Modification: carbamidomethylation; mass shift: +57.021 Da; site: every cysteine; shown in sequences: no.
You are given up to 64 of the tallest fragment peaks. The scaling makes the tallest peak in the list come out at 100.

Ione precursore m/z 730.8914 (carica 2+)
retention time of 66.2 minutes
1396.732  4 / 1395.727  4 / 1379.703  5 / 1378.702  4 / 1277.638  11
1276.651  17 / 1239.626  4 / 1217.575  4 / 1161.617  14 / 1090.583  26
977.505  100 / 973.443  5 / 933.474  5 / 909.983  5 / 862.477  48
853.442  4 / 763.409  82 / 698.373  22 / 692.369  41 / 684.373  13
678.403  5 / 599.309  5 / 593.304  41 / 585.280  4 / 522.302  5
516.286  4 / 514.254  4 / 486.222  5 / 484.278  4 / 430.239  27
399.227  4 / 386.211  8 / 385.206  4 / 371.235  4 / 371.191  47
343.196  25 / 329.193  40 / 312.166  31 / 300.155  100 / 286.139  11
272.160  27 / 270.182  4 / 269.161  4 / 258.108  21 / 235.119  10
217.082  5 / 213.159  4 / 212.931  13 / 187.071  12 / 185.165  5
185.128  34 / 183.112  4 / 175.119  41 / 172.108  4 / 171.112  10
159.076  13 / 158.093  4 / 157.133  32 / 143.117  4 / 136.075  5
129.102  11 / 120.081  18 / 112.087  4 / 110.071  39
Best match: LADAIDVAVYTPGR [99%]
Explained intensity: 80%; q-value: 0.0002; Residues the ladder does not order: L1-A2, P12-G13
Assigned peaks: [(112.087, "imm R-NH3"), (136.075, "imm Y"), (143.117, "internal VA-CO"), (157.133, "a2"), (158.093, "y1-NH3"), (159.076, "internal AD-CO"), (171.112, "internal VA"), (175.119, "y1"), (185.128, "b2"), (187.071, "internal AD"), (258.108, "internal ADA"), (270.182, "internal VAV"), (272.160, "a3"), (286.139, "internal DVA"), (300.155, "b3"), (312.166, "y3-NH3"), (329.193, "y3"), (343.196, "a4"), (371.191, "b4"), (385.206, "internal DVAV"), (430.239, "y4"), (484.278, "b5"), (593.304, "y5"), (599.309, "b6"), (692.369, "y6"), (698.373, "b7"), (763.409, "y7"), (862.477, "y8"), (977.505, "y9"), (1090.583, "y10"), (1161.617, "y11"), (1276.651, "y12")]

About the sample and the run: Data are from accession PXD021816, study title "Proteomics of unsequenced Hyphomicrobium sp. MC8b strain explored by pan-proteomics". Organism: Hyphomicrobium sp. MC8b. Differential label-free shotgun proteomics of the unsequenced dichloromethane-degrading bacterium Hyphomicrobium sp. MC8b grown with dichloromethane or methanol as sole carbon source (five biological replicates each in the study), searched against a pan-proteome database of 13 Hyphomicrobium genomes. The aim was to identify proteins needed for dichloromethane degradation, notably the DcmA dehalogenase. Conditions of this sample: strain: MC8b; material: cells; medium: mineral minimal medium; time: exponential phase; genome: PRJEB40967. For digestion, trypsin was used. Instrument of acquisition: Q Exactive HF.